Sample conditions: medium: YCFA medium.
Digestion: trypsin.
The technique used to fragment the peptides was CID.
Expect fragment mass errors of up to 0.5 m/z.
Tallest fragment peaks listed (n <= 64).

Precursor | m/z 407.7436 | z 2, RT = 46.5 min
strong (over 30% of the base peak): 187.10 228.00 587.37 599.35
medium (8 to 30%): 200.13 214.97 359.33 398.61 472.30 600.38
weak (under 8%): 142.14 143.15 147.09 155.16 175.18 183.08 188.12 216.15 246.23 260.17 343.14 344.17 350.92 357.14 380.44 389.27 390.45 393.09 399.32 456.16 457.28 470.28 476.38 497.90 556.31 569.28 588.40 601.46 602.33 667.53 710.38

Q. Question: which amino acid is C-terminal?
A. Residue: arginine (R).

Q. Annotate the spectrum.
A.
246.23 y(2)
359.33 y(3)
472.30 y(4)
587.37 y(5)
228.00 b(2)
343.14 b(3)
456.16 b(4)
200.13 a(2)
398.61 precursor-H2O 2+
457.28 b(4) iso1
588.40 y(5) iso1

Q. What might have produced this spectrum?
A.
1. NLDILAR: 0.98

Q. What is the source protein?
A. Xaa-Pro aminopeptidase (SAMN02745229_03737, A0A1M6EIM7, Butyrivibrio fibrisolvens), residues 467 to 473; it is shared, with other genes numbering 4.